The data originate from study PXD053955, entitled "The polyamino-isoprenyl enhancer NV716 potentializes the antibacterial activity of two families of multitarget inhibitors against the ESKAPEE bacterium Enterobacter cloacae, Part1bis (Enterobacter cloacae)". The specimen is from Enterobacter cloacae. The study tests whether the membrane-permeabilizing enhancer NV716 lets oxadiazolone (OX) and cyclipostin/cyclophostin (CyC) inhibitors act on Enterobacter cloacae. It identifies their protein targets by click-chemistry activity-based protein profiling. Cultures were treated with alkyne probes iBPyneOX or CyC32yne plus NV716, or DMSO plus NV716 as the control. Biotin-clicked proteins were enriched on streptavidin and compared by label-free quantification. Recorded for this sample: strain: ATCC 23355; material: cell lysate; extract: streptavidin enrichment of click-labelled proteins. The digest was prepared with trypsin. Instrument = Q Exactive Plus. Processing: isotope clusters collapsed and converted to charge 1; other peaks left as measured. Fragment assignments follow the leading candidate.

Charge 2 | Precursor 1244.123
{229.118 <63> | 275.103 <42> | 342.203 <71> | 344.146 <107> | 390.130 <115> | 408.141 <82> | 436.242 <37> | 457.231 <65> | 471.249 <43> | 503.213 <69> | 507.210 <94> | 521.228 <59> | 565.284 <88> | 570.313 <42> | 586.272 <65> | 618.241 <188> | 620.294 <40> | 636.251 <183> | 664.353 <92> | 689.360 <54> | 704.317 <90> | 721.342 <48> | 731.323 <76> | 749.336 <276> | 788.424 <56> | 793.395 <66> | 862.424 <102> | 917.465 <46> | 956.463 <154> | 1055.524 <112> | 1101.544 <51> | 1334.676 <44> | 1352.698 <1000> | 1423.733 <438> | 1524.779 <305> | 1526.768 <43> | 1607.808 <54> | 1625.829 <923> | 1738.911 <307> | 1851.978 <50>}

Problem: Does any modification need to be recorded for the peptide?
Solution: No reportable modification.

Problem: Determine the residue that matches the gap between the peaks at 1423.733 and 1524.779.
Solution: gap=101.046; residue=threonine (T); residue mass=101.048

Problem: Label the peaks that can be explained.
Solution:
- 436.242: y4
- 565.284: y5
- 664.353: y6
- 793.395: y7
- 956.463: y8
- 1055.524: y9
- 1352.698: y12
- 1423.733: y13
- 1524.779: y14
- 1625.829: y15
- 1738.911: y16
- 1851.978: y17
- 408.141: b3
- 521.228: b4
- 636.251: b5
- 749.336: b6
- 862.424: b7
- 1334.676: y12-H2O
- 1607.808: y15-H2O
- 275.103: b2-H2O
- 390.130: b3-H2O
- 503.213: b4-H2O
- 618.241: b5-H2O
- 731.323: b6-H2O
- 721.342: a6
- 229.118: DL internal
- 342.203: LDL internal
- 344.146: DLD internal
- 457.231: DLDL internal
- 507.210: YDLD internal

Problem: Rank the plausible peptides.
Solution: EYDLDLITTAPTVVYEVETTSK (near certain, 99%)

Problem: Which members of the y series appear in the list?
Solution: y4, y5, y6, y7, y8, y9, y12, y13, y14, y15, y16 and y17.

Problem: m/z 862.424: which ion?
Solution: m/z 862.424 corresponds to b7, i.e. the first 7 residues (EYDLDLI), charge 1+.

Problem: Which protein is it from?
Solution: Elongation factor 4 (lepA, A0A7H8UED1), residues 358 to 379.